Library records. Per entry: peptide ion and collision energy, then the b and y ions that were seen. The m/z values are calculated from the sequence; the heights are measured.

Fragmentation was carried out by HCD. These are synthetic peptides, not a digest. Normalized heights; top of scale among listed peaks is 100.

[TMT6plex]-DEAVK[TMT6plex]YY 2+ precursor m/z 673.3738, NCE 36
(182.081 14) = y1
(345.197 54) = b1
(474.240 77) = b2
(501.305 44) = b5++
(545.277 85) = b3
(582.837 22) = b6++
(644.345 100) = b4
(702.402 53) = y3
(801.471 30) = y4
(872.508 28) = y5

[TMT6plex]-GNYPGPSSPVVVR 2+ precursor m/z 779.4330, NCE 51
(175.119 66) = y1
(274.187 10) = y2
(287.192 75) = b1
(401.235 100) = b2
(472.324 1) = y4
(564.298 79) = b3
(569.377 11) = y5
(656.409 4) = y6
(661.351 6) = b4
(718.372 50) = b5
(743.441 2) = y7
(840.494 2) = y8
(897.515 5) = y9
(902.457 2) = b7
(989.489 3) = b8
(994.568 5) = y10

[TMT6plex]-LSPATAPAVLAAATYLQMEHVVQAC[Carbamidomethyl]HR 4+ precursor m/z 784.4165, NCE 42
(175.119 22) = y1
(312.178 7) = y2
(336.156 7) = y5++
(343.254 18) = b1
(430.286 40) = b2
(472.209 8) = y3
(503.754 7) = y8++
(543.246 10) = y4
(598.376 26) = b4
(671.304 18) = y5
(699.424 44) = b5
(770.461 100) = b6
(869.441 26) = y7
(938.551 42) = b8
(1006.500 30) = y8
(1037.619 12) = b9
(1135.542 20) = y9
(1266.583 15) = y10
(1507.726 5) = y12

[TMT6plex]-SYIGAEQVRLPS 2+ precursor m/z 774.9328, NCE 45
(203.103 66) = y2
(317.202 100) = b1
(472.288 16) = y4
(480.266 85) = b2
(571.356 10) = y5
(593.350 49) = b3
(617.343 7) = b9++
(650.371 83) = b4
(699.415 13) = y6
(721.408 74) = b5
(722.411 18) = b11++
(850.451 64) = b6
(956.516 21) = y9
(978.509 32) = b7
(1069.600 9) = y10
(1077.578 15) = b8
(1232.663 7) = y11

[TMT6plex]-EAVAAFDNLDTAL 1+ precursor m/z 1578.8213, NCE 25
(359.213 14) = b1
(430.250 16) = b2
(529.318 44) = b3
(600.355 47) = b4
(671.393 54) = b5
(818.461 42) = b6
(908.436 1) = y8
(933.488 100) = b7
(979.473 2) = y9
(1047.531 35) = b8
(1050.510 3) = y10
(1160.615 52) = b9
(1220.616 2) = y12
(1275.642 83) = b10
(1376.690 37) = b11
(1447.727 48) = b12

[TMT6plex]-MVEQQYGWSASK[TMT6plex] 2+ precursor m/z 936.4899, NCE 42
(361.211 100) = b1
(376.276 27) = y1
(460.279 40) = b2
(463.308 26) = y2
(534.345 15) = y3
(589.322 39) = b3
(621.377 17) = y4
(717.380 21) = b4
(807.456 5) = y5
(845.439 15) = b5
(864.478 10) = y6
(1008.502 4) = b6
(1027.541 5) = y7
(1065.524 6) = b7
(1155.600 1) = y8

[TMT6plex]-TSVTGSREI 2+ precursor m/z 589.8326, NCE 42
(132.102 18) = y1
(261.145 4) = y2
(331.218 49) = b1
(417.246 11) = y3
(418.250 71) = b2
(459.764 69) = b7++
(504.278 7) = y4
(517.318 100) = b3
(524.285 42) = b8++
(561.299 18) = y5
(618.366 66) = b4
(662.347 32) = y6
(675.387 57) = b5
(761.415 33) = y7
(762.419 40) = b6
(848.447 47) = y8